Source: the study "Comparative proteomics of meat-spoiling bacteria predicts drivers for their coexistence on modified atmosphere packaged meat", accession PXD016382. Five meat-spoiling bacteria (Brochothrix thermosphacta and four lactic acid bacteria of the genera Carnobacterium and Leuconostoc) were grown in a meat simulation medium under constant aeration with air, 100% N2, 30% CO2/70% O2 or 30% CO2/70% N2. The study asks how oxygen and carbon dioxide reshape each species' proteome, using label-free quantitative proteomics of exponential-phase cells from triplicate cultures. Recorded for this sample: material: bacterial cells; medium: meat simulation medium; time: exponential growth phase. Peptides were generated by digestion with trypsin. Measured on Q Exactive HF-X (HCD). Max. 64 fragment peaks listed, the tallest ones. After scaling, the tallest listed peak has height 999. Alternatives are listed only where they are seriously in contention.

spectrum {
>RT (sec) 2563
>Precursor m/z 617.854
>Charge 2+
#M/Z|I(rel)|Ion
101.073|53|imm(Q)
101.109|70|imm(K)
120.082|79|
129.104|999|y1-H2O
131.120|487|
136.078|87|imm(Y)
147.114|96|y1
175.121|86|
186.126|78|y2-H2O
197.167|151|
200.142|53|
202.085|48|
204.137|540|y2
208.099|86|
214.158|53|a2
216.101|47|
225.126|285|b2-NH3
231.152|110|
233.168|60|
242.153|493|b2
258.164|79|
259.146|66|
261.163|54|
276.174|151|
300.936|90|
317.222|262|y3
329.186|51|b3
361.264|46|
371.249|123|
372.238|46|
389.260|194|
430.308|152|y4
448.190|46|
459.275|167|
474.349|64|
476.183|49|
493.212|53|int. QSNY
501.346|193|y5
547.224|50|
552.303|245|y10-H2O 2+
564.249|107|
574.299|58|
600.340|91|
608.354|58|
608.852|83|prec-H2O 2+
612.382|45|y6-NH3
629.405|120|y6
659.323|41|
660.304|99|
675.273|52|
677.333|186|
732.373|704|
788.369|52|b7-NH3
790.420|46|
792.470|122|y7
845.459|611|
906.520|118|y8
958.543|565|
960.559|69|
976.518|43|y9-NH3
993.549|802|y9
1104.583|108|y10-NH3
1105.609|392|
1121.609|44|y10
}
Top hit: IQSNYQALIGK, 0.99
Formula: C55H91N15O17 | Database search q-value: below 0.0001 | Precursor neutral mass: 1233.693 Da | Residues the ladder does not order: none
Looks chimeric with: KFILGTDNIGR, charge 2, m/z 617.36; its peaks: y1 = 175.121; b2 = 276.174; b3 = 389.260; y4 = 459.275; y5 = 574.299; y7 = 732.373; y8 = 845.459; y9 = 958.543; y10 = 1105.609